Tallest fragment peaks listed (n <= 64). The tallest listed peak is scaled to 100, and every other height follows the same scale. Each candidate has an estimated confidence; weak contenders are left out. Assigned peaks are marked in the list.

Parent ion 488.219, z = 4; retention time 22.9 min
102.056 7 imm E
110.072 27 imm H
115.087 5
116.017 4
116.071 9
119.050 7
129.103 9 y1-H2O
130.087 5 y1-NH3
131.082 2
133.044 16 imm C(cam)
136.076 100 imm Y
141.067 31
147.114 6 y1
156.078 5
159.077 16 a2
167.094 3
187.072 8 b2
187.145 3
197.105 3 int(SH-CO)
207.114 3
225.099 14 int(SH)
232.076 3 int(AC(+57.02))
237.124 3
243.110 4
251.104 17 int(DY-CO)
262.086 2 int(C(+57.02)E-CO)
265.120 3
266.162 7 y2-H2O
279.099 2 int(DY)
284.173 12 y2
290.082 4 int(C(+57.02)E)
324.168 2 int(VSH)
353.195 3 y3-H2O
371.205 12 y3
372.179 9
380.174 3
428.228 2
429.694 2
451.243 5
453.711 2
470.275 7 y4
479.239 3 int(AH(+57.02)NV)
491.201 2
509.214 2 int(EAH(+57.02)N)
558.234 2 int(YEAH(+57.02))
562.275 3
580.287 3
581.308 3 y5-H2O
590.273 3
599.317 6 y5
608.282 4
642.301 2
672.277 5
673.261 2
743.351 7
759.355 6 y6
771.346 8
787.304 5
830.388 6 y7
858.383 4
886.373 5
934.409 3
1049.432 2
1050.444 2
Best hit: ADYEAH(+57.02)NVYAC(+57.02)EVSHK
ID confidence: uncertain
Close rivals: ADYE(+57.02)AHNVYAC(+57.02)EVSHK (outside chance); (+57.02)-ADYEAHNVYAC(+57.02)EVSHK (outside chance)
Measured neutral mass: 1948.847 Da

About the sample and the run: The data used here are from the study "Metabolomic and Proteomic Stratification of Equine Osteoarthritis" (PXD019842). The sample was prepared from Equus caballus. Synovial fluid treated with hyaluronidase and filtered; native or ProteoMiner-depleted; trypsin (plus Lys-C for depleted) digestion; nanoLC Q Exactive, 60, 90 or 120 min gradients. Recorded for this sample: material: synovial fluid; extract: native (no depletion). Proteolytic enzyme: trypsin. Measurements were performed with Q Exactive as the instrument.